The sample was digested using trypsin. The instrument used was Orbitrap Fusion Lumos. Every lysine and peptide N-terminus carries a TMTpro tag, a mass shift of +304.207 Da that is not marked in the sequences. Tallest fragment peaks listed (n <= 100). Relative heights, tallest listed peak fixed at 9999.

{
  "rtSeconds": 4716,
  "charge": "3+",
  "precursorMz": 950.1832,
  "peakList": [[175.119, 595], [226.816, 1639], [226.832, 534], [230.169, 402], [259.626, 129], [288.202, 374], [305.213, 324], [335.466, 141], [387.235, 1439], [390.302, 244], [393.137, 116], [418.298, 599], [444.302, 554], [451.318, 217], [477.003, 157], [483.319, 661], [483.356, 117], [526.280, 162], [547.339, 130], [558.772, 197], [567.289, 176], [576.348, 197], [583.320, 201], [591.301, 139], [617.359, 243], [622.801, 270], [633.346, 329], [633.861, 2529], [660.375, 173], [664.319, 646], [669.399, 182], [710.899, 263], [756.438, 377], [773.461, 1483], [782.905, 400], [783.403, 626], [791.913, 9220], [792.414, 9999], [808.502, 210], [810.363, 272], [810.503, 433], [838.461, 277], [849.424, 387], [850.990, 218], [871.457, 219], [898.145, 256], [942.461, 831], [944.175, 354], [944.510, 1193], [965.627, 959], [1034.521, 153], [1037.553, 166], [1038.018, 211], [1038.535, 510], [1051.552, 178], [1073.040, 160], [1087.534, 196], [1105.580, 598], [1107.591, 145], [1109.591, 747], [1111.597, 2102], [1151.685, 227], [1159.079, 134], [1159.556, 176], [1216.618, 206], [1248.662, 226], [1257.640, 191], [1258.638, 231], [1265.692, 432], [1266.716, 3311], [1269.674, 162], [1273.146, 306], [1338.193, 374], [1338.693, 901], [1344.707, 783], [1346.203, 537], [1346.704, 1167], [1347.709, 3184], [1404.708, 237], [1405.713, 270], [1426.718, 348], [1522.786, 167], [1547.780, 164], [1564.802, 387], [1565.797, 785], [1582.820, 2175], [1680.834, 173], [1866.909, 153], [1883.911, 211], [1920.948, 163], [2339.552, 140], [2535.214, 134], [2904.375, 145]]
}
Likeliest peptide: LKDGEDPGYTLYDLSERLR (prob. 0.99)
Mods: only the fixed ones
Elemental formula: C114[13C]14H204N28[15N]4O40
Calculated mass: 2847.5264 Da
Precursor error: +0.5 ppm
Intensity explained: 66%
Bonds covered: 12 of 18
Peak annotations: 792.414 = y13++ iso1, 791.913 = y13++, 1266.716 = b6, 633.861 = b6++, 1582.820 = y13, 773.461 = y6, 387.235 = y6++, 944.510 = parent-NH3+++, 965.627 = b3, 942.461 = y16++, 1565.797 = y13-NH3, 483.319 = b3++, 783.403 = y13-NH3++, 418.298 = b1, 175.119 = y1, 444.302 = y3, 1038.535 = b13++, 1265.692 = y10, 782.905 = y13-H2O++, 849.424 = y14++, 1564.802 = y13-H2O, 756.438 = y6-NH3, 288.202 = y2, 944.175 = parent-H2O+++, 633.346 = y10++, 305.213 = tag ion, 710.899 = b8++, 390.302 = a1, 1151.685 = b5, 1248.662 = y10-NH3, 871.457 = y7-NH3, 1883.911 = y16, 576.348 = b5++, 1051.552 = y8, 1680.834 = y14-NH3, 660.375 = y5, 526.280 = y8++, 1034.521 = y8-NH3